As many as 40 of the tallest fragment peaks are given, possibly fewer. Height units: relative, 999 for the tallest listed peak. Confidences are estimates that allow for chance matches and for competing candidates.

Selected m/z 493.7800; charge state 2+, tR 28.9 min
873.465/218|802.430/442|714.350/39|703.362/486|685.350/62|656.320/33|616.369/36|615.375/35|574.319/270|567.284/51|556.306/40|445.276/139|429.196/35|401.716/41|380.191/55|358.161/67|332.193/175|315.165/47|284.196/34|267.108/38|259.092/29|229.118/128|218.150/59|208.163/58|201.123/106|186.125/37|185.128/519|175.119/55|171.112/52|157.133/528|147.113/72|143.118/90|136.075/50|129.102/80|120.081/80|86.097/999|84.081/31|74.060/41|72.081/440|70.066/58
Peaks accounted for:
ion	m/z
y1	147.113
y2	218.150
y3	332.193
y4	445.276
y5	574.319
y6	703.362
y7	802.430
y7²⁺	401.716
y8	873.465
b2	185.128
b3	284.196
y1-H2O	129.102
y2-NH3	201.123
y3-NH3	315.165
y5-H2O	556.306
y6-H2O	685.350
a2	157.133
internal AV-CO	143.118
internal AV	171.112
internal VE	229.118
internal EE	259.092
internal VEE	358.161
internal AVEE	429.196
imm(V)	72.081
imm(K-NH3)	84.081
imm(L/I)	86.097
Call: LAVEEINAK
Match confidence: high, 99%
Error: +1.0 ppm
Bonds covered: 8 of 8
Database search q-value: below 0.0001
Neutral mass: 985.545 Da

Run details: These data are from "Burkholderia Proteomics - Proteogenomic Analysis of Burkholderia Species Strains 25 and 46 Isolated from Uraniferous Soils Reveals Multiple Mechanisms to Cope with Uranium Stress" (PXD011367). The sample derives from Burkholderia sp. H5.7(2011). Sample conditions: strain: SRS-46; genome: SAMN08567954; material: cells; treatment: uranyl nitrate; dose: 1000 µM uranium; time: 1 day; medium: 4 M medium with 0.04% yeast extract. Proteins were proteolysed with trypsin. Mass spectrometer: Q Exactive.